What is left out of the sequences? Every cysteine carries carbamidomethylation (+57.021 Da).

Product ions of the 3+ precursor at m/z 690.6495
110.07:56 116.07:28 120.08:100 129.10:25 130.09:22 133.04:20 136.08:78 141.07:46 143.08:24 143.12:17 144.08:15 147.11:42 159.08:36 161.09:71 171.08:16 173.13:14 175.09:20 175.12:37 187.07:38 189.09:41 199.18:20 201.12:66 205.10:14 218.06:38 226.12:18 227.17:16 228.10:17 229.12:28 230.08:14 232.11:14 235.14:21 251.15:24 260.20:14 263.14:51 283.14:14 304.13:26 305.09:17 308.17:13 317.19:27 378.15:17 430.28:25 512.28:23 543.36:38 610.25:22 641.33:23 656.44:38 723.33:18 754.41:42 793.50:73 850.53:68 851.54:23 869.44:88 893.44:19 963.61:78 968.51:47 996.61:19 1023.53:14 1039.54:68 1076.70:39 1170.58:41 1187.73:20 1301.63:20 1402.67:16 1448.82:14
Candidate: TSGCVYTMMAVDLEDHLK, almost certain
PTMs: only the fixed ones
Elemental formula: C87H140N22O30S3
Error: -0.1 ppm
Bonds covered: 12 of 17
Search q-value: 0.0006
Protein match: E3 ubiquitin-protein ligase (LOC118264759, A0A2H1VK71)
Residues: 83-100
Taxon: Spodoptera frugiperda
Neutral mass: 2068.927 Da
Stretches of unproven order: T1-S2, G3-Y6, D15-H16
Peaks accounted for:
110.07,imm H
129.10,y1-H2O
130.09,y1-NH3
133.04,imm C(cam)
136.08,imm Y
147.11,y1
161.09,a2
171.08,b2-H2O
189.09,b2
228.10,b3-H2O
260.20,y2
305.09,internal SGC
512.28,y4
641.33,y5
754.41,y6
869.44,y7
968.51,y8
1039.54,y9
1170.58,y10
1301.63,y11
1402.67,y12

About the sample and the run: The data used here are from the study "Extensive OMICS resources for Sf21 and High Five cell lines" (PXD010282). Organisms in this study: Spodoptera frugiperda and Trichoplusia ni. Proteins were cut into peptides with trypsin. Fragments with a clear isotope pattern were recalculated as singly charged ions.